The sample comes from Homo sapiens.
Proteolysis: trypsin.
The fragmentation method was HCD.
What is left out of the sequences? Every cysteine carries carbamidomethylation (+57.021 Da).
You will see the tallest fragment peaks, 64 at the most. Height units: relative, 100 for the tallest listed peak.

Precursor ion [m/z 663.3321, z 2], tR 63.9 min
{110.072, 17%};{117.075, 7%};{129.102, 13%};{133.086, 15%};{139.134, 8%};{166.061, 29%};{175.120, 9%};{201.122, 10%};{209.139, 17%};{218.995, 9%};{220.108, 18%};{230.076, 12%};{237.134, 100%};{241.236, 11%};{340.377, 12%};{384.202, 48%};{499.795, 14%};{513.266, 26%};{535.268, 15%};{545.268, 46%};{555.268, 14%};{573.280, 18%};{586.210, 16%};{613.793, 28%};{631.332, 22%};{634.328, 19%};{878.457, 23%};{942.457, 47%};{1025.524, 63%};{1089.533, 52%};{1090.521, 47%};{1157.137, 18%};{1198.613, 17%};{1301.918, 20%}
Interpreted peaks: 175.120 -> y1+, 535.268 -> y4+, 634.328 -> y5+, 942.457 -> y8+, 1089.533 -> y9+, 545.268 -> y9++, 613.793 -> y10++, 237.134 -> b2+, 384.202 -> b3+, 555.268 -> b5+, 878.457 -> y8-CH4SO+, 1025.524 -> y9-CH4SO+, 513.266 -> y9-CH4SO++, 209.139 -> a2+, 631.332 -> p-CH4SO++, 110.072 -> imm(H)
Ranking: {"VHFGNHVVM[+15.9949]NR": "high, 99%"}
PTMs: oxidation on M9
Formula: C57H88N20O15S
Monoisotopic mass: 1324.6459 Da
Precursor error: +2.8 ppm
Matched intensity: 65%
Cleavages seen: 7 of 10
Species: Homo sapiens
Stretches of unproven order: G4-N5, V8-N10